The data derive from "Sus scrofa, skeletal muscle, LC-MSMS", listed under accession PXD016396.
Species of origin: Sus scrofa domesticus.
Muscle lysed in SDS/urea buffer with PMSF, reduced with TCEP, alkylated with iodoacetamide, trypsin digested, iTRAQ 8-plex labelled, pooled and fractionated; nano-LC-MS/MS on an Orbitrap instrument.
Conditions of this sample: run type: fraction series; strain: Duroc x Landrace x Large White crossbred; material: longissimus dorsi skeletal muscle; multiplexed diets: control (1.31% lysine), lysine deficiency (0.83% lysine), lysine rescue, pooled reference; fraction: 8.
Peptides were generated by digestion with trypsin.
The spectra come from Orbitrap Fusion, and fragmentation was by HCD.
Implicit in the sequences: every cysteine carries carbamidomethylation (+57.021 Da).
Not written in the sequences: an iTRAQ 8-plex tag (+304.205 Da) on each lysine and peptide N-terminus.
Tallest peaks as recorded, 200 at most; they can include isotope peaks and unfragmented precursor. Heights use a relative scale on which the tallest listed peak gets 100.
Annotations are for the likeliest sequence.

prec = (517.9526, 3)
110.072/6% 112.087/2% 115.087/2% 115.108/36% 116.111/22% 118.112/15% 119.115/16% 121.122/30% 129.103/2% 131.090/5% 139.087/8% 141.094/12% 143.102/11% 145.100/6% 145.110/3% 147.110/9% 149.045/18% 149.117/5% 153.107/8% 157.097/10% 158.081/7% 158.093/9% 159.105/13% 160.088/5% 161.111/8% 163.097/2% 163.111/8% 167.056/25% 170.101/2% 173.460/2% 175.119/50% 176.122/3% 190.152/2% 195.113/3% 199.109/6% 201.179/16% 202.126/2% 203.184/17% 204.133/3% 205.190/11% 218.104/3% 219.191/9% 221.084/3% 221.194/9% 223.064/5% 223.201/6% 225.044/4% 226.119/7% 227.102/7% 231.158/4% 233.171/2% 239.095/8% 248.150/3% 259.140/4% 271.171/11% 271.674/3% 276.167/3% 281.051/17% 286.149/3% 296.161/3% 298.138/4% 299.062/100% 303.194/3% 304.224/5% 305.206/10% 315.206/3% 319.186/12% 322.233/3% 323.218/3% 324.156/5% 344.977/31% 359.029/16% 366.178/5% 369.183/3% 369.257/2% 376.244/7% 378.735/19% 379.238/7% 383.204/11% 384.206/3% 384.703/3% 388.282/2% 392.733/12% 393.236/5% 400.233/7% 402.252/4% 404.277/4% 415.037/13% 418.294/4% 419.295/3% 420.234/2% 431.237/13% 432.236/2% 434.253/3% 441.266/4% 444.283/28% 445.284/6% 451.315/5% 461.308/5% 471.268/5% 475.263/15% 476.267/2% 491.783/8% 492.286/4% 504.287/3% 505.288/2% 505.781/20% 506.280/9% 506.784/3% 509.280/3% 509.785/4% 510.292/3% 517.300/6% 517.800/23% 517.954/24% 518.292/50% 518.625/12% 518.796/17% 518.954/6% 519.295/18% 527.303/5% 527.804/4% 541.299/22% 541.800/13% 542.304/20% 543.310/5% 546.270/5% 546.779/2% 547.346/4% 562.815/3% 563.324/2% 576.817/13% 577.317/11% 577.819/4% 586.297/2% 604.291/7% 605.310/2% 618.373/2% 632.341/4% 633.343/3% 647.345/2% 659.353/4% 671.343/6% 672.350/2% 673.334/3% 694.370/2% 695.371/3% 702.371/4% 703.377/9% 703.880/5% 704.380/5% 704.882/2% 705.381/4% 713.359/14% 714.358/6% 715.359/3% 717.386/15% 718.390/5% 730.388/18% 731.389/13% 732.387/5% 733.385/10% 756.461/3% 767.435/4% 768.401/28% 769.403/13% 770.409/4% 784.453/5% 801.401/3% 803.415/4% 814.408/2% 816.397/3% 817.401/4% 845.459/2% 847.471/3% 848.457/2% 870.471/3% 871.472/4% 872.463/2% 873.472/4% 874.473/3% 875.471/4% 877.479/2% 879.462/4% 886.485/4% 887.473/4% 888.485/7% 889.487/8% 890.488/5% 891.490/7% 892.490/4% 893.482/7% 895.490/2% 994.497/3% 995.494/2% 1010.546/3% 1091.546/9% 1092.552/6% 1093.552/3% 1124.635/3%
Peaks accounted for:
y1 +R 175.12
y3 +PQ 400.23
y4 +A 471.27
y6 +EA 671.34
y7 +P 768.40
y7++ 384.70
y9 +PE 994.50
y10 +P 1091.55
y10++ 546.27
b1 +R 461.31
b1++ 231.16
b4 +PPE 784.45
b4++ 392.73
b5++ +P 441.27
b6 +E 1010.55
b6++ 505.78
b7++ +A 541.30
b8++ +A 576.82
y1-NH3 158.09
y2-NH3 286.15
y3-NH3 383.20
b2-NH3++ 271.17
b4-NH3 767.44
a4 756.46
precursor+++ 517.95
internal PEA 298.14
internal PPE 324.16
R-NH3 immonium 112.09
reporter ion 115.11
reporter ion 116.11
reporter ion 118.11
reporter ion 119.12
reporter ion 121.12
y1 iso1 176.12
b2-NH3++ iso1 271.67
y3-NH3 iso1 384.21
b4++ iso1 393.24
b6++ iso1 506.28
b6++ iso2 506.78
b7++ iso1 541.80
b8++ iso1 577.32
b8++ iso2 577.82
y6 iso1 672.35
y7 iso1 769.40
y7 iso2 770.41
y9 iso1 995.49
y10 iso1 1092.55
y10 iso2 1093.55
Proposed peptide: RPPEPEAAPQR
Conf.: 99%
Also possible: n/a
Error: -7.2 ppm; Species: Sus scrofa; Measured neutral mass: 1550.836 Da; Order taken from the database: P3-E4, P9-Q10